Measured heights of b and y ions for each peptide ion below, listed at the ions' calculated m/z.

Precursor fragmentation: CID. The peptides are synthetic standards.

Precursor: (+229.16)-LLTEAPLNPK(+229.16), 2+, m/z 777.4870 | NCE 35
mz 343.254 y 22 label b1
mz 376.276 y 12 label y1
mz 456.338 y 25 label b2
mz 473.328 y 99 label y2
mz 557.386 y 16 label b3
mz 587.371 y 18 label y3
mz 686.429 y 71 label b4
mz 700.456 y 6 label y4
mz 757.466 y 100 label b5
mz 797.508 y 87 label y5
mz 854.518 y 5 label b6
mz 868.545 y 47 label y6
mz 967.603 y 21 label b7
mz 997.588 y 16 label y7
mz 1081.646 y 61 label b8
mz 1098.636 y 33 label y8
mz 1178.698 y 1 label b9
mz 1211.720 y 26 label y9

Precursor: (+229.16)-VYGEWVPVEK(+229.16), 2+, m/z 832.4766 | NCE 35
mz 329.239 y 11 label b1
mz 376.276 y 14 label y1
mz 492.302 y 7 label b2
mz 505.318 y 8 label y2
mz 549.323 y 5 label b3
mz 604.387 y 2 label y3
mz 678.366 y 26 label b4
mz 701.440 y 100 label y4
mz 800.508 y 29 label y5
mz 864.445 y 32 label b5
mz 963.514 y 66 label b6
mz 986.587 y 18 label y6
mz 1060.567 y 1 label b7
mz 1115.630 y 3 label y7
mz 1159.635 y 4 label b8
mz 1172.651 y 11 label y8
mz 1288.677 y 8 label b9
mz 1335.715 y 17 label y9

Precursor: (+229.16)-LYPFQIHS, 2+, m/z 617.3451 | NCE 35
mz 243.109 y 18 label y2
mz 343.254 y 6 label b1
mz 356.193 y 4 label y3
mz 446.222 y 9 label y7^2
mz 484.251 y 3 label y4
mz 506.318 y 17 label b2
mz 564.824 y 100 label b7^2
mz 728.373 y 6 label y6
mz 750.439 y 8 label b4
mz 878.497 y 41 label b5
mz 891.436 y 5 label y7
mz 991.581 y 97 label b6

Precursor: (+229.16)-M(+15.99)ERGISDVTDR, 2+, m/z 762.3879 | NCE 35
mz 490.262 y 100 label y4
mz 675.332 y 11 label b10^2
mz 862.427 y 11 label y8
mz 1034.514 y 67 label b7
mz 1349.657 y 56 label b10

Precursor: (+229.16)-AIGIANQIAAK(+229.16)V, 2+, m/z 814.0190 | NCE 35
mz 301.207 y 24 label b1
mz 414.291 y 24 label b2
mz 429.784 y 2 label y6^2
mz 471.313 y 36 label b3
mz 475.344 y 17 label y2
mz 546.381 y 23 label y3
mz 584.397 y 36 label b4
mz 617.418 y 45 label y4
mz 655.434 y 25 label b5
mz 663.919 y 2 label y11^2
mz 730.502 y 24 label y5
mz 755.479 y 100 label b11^2
mz 769.477 y 16 label b6
mz 858.561 y 12 label y6
mz 897.536 y 35 label b7
mz 972.604 y 33 label y7
mz 1010.620 y 30 label b8
mz 1043.641 y 52 label y8
mz 1081.657 y 23 label b9
mz 1152.694 y 17 label b10
mz 1156.725 y 9 label y9
mz 1213.747 y 48 label y10
mz 1326.831 y 21 label y11

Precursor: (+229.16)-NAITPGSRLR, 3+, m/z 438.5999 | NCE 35
mz 175.119 y 18 label y1
mz 222.656 y 1 label y3^2
mz 266.172 y 3 label y4^2
mz 288.203 y 8 label y2
mz 294.682 y 1 label y5^2
mz 343.209 y 100 label y6^2
mz 344.213 y 17 label b1
mz 393.733 y 22 label y7^2
mz 415.250 y 73 label b2
mz 450.275 y 5 label y8^2
mz 485.793 y 18 label y9^2
mz 513.798 y 40 label b8^2
mz 528.334 y 75 label b3
mz 531.336 y 4 label y4
mz 570.340 y 35 label b9^2
mz 588.358 y 9 label y5
mz 629.382 y 49 label b4
mz 685.410 y 36 label y6
mz 726.435 y 2 label b5
mz 783.456 y 1 label b6
mz 786.458 y 5 label y7

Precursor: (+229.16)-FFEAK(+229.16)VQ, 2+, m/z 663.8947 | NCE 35
mz 377.239 y 18 label b1
mz 475.779 y 3 label y6^2
mz 524.307 y 10 label b2
mz 541.326 y 88 label b5^2
mz 590.860 y 100 label b6^2
mz 603.403 y 9 label y3
mz 653.350 y 19 label b3
mz 674.440 y 20 label y4
mz 724.387 y 7 label b4
mz 803.482 y 14 label y5
mz 950.551 y 30 label y6
mz 1081.645 y 2 label b5
mz 1180.713 y 2 label b6

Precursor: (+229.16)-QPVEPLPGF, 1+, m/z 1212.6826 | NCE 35
mz 358.229 y 11 label b1
mz 455.282 y 2 label b2
mz 530.297 y 10 label y5
mz 554.350 y 14 label b3
mz 659.340 y 1 label y6
mz 683.393 y 73 label b4
mz 780.445 y 11 label b5
mz 855.461 y 38 label y8
mz 893.529 y 100 label b6
mz 990.582 y 2 label b7
mz 1047.604 y 12 label b8

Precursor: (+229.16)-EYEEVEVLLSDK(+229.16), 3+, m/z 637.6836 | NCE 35
mz 359.213 y 2 label b1
mz 376.276 y 58 label y1
mz 402.755 y 6 label y5^2
mz 452.289 y 2 label y6^2
mz 491.303 y 79 label y2
mz 522.276 y 6 label b2
mz 566.345 y 2 label y8^2
mz 578.335 y 100 label y3
mz 691.419 y 35 label y4
mz 776.919 y 6 label y11^2
mz 804.503 y 8 label y5
mz 879.430 y 4 label b5
mz 1008.472 y 6 label b6
mz 1032.614 y 4 label y7
mz 1107.541 y 8 label b7
mz 1220.625 y 2 label b8

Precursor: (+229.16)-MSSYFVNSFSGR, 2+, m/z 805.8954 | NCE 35
mz 319.172 y 4 label y3
mz 334.162 y 2 label y6^2
mz 361.211 y 32 label b1
mz 383.696 y 2 label y7^2
mz 448.243 y 22 label b2
mz 457.230 y 2 label y8^2
mz 466.241 y 7 label y4
mz 535.275 y 30 label b3
mz 553.273 y 16 label y5
mz 625.794 y 2 label y11^2
mz 667.316 y 33 label y6
mz 698.338 y 58 label b4
mz 766.384 y 34 label y7
mz 845.406 y 94 label b5
mz 913.453 y 62 label y8
mz 944.475 y 69 label b6
mz 1058.518 y 38 label b7
mz 1076.516 y 37 label y9
mz 1145.550 y 24 label b8
mz 1163.548 y 40 label y10
mz 1250.580 y 100 label y11
mz 1292.618 y 11 label b9
mz 1379.650 y 8 label b10
mz 1436.672 y 21 label b11

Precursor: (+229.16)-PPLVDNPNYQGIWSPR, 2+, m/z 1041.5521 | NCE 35
mz 359.204 y 2 label y3
mz 537.360 y 12 label b3
mz 545.283 y 4 label y4
mz 560.780 y 1 label y9^2
mz 609.307 y 2 label y10^2
mz 636.428 y 14 label b4
mz 658.367 y 3 label y5
mz 666.328 y 1 label y11^2
mz 715.389 y 7 label y6
mz 723.842 y 1 label y12^2
mz 751.455 y 88 label b5
mz 773.376 y 1 label y13^2
mz 829.918 y 2 label y14^2
mz 843.447 y 8 label y7
mz 865.498 y 25 label b6
mz 878.444 y 2 label y15^2
mz 962.551 y 6 label b7
mz 1006.510 y 6 label y8
mz 1076.594 y 5 label b8
mz 1120.553 y 5 label y9
mz 1217.606 y 25 label y10
mz 1239.657 y 7 label b9
mz 1331.649 y 100 label y11
mz 1367.716 y 6 label b10
mz 1424.737 y 4 label b11
mz 1446.676 y 20 label y12
mz 1537.821 y 6 label b12
mz 1545.745 y 7 label y13
mz 1658.828 y 1 label y14
mz 1723.901 y 3 label b13
mz 1755.881 y 13 label y15
mz 1810.932 y 2 label b14
mz 1907.985 y 4 label b15

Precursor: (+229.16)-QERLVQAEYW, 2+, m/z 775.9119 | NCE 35
mz 358.229 y 3 label b1
mz 368.160 y 8 label y2
mz 428.266 y 2 label b5^2
mz 487.271 y 5 label b2
mz 492.295 y 14 label b6^2
mz 527.814 y 12 label b7^2
mz 592.335 y 100 label b8^2
mz 643.372 y 3 label b3
mz 673.867 y 56 label b9^2
mz 696.299 y 2 label y5
mz 756.457 y 3 label b4
mz 855.525 y 8 label b5
mz 983.584 y 8 label b6
mz 1054.621 y 7 label b7
mz 1064.552 y 7 label y8
mz 1183.663 y 20 label b8
mz 1193.595 y 3 label y9
mz 1346.727 y 5 label b9

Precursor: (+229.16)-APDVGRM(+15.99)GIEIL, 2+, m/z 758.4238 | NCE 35
mz 301.207 y 24 label b1
mz 413.243 y 3 label b6^2
mz 487.313 y 2 label y4
mz 513.287 y 100 label b3
mz 515.271 y 3 label b8^2
mz 571.813 y 5 label b9^2
mz 608.324 y 3 label y11^2
mz 612.355 y 3 label b4
mz 636.334 y 36 label b10^2
mz 669.377 y 6 label b5
mz 691.370 y 3 label y6
mz 692.876 y 33 label b11^2
mz 825.478 y 5 label b6
mz 904.492 y 3 label y8
mz 1003.560 y 76 label y9
mz 1142.619 y 1 label b9
mz 1215.640 y 30 label y11